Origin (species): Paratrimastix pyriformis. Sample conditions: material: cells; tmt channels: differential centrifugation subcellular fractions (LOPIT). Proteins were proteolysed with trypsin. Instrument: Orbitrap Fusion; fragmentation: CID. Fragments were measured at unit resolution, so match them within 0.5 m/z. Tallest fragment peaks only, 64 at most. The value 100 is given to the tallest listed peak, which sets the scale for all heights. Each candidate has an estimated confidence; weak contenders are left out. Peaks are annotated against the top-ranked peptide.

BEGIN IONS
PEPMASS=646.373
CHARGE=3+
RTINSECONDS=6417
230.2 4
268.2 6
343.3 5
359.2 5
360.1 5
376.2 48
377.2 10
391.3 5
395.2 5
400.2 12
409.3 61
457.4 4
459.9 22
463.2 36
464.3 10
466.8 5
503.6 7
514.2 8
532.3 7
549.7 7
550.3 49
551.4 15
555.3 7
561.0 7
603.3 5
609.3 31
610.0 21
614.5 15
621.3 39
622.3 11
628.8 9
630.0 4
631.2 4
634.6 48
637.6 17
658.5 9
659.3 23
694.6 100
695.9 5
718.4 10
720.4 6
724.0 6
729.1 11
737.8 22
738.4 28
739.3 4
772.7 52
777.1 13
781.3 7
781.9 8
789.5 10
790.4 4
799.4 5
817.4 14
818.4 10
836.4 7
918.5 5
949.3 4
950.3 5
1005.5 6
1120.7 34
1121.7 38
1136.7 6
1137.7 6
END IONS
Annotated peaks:
| m/z | ion |
|---|---|
| 376.2 | y1+ +K(+229.16) |
| 463.2 | y2+ +S |
| 550.3 | y3+ +S |
| 621.3 | y4+ +A |
| 720.4 | y5+ +V |
| 817.4 | y6+ +P |
| 409.3 | y6++ |
| 466.8 | y7++ +D |
| 555.3 | b3+ +(+229.16)-VIL |
| 718.4 | b4+ +Y |
| 789.5 | b5+ +A |
| 918.5 | b6+ +E |
| 459.9 | b6++ |
| 1005.5 | b7+ +S |
| 1120.7 | b8+ +D |
| 609.3 | b9++ +P |
| 659.3 | b10++ +V |
| 694.6 | b11++ +A |
| 738.4 | b12++ +S |
| 781.9 | b13++ +S |
| 359.2 | y1-NH3+ |
| 532.3 | y3-H2O+ |
| 603.3 | y4-H2O+ |
| 799.4 | y6-H2O+ |
| 729.1 | b12-H2O++ |
| 772.7 | b13-H2O++ |
| 377.2 | y1+ M+1 |
| 464.3 | y2+ M+1 |
| 551.4 | y3+ M+1 |
| 622.3 | y4+ M+1 |
| 790.4 | b5+ M+1 |
Assignment: (+229.16)-VILYAESDPVASSK(+229.16), high, 99%
Elemental formula: C82[13C]8H147N17[15N]2O27; Monoisotopic mass: 1936.0923 Da; Backbone bonds with an ion: 11 of 13; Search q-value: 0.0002; Protein's organism: Paratrimastix pyriformis; Stretches of unproven order: V1-L3